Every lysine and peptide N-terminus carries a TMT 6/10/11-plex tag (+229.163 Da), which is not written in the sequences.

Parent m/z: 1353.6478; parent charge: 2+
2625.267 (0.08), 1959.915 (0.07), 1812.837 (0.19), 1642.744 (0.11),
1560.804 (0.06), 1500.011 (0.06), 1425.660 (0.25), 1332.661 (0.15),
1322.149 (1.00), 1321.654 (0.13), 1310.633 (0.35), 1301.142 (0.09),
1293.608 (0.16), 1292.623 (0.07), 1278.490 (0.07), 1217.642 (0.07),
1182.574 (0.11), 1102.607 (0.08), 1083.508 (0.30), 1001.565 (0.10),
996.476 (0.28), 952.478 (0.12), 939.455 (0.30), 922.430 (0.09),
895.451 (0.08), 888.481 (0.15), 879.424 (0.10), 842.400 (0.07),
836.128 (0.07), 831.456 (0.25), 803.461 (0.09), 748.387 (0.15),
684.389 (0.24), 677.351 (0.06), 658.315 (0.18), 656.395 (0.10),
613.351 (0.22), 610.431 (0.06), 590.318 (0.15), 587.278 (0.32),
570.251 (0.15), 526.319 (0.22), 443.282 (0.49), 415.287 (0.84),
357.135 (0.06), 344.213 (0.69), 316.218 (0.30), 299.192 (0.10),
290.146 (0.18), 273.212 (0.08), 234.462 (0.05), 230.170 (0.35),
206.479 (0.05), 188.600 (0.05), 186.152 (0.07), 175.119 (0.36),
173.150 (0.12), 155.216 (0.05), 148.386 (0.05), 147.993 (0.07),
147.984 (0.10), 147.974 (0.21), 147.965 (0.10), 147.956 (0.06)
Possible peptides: {"NVM(ox)SAFGLTDDQVSGPPSAPAEDR": 0.99}
Molecular formula: C111[13C]4H181N30[15N]O42S
Error: +0.2 ppm
Matched intensity: 70%
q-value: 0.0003
Observed mass: 2705.281 Da
Assignments:
175.119,y1
230.170,whole tag
290.146,y2
316.218,a1
344.213,b1
415.287,a2
443.282,b2
526.319,b3-64
570.251,y5-17
587.278,y5
590.318,b3
613.351,b4-64
658.315,y6
677.351,b4
684.389,b5-64
748.387,b5
831.456,b6-64
842.400,y8
888.481,b7-64
895.451,b6
922.430,y9-17
939.455,y9
952.478,b7
996.476,y10
1001.565,b8-64
1083.508,y11
1102.607,b9-64
1182.574,y12
1217.642,b10-64
1292.623,y13-18
1293.608,y13-17
1310.633,y13
1321.654,p-64^2
1332.661,b11-64
1425.660,y14

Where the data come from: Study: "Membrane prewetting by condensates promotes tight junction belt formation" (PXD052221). Sample origin: Canis lupus familiaris. Time-resolved APEX2 proximity proteomics of ZO-1 in MDCK-II cells after a calcium switch, to follow how tight junction composition changes during belt assembly. Samples are compared with the calcium-depleted state (time zero) using TMT10plex labelling. Recorded for this sample: strain: MDCK-II. Enzyme: trypsin. Instrument for these spectra: Orbitrap Fusion Lumos.